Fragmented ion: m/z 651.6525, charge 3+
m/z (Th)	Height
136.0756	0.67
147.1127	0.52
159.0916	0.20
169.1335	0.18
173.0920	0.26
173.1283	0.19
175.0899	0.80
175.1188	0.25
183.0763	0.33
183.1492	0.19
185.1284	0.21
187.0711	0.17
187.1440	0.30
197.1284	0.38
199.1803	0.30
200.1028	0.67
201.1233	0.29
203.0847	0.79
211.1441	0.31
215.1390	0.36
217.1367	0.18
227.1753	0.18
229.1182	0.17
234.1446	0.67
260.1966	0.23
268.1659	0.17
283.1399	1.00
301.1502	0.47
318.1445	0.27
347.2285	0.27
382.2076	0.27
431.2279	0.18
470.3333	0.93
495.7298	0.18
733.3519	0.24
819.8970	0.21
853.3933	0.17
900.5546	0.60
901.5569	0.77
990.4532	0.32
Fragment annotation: y1 = 147.1127; y2 = 234.1446; y3 = 347.2285; y7 = 853.3933; y8 = 990.4532; y8(2+) = 495.7298; y13(2+) = 733.3519; b2 = 203.0847; a2 = 175.0899
Best candidate: AMITAFGTGIHEDFDISK (prob. 90%)
PTMs: none | Chemical formula: C87H133N21O28S | Calculated monoisotopic mass: 1951.9350 Da | Intensity explained: 27% | Bond coverage: 7 of 17 | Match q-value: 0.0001 | Neutral mass: 1951.936 Da

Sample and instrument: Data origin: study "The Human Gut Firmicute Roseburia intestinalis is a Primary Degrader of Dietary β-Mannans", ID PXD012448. The sample was obtained from Roseburia intestinalis L1-82. The protease here was trypsin. Data were collected with HCD fragmentation on Q Exactive.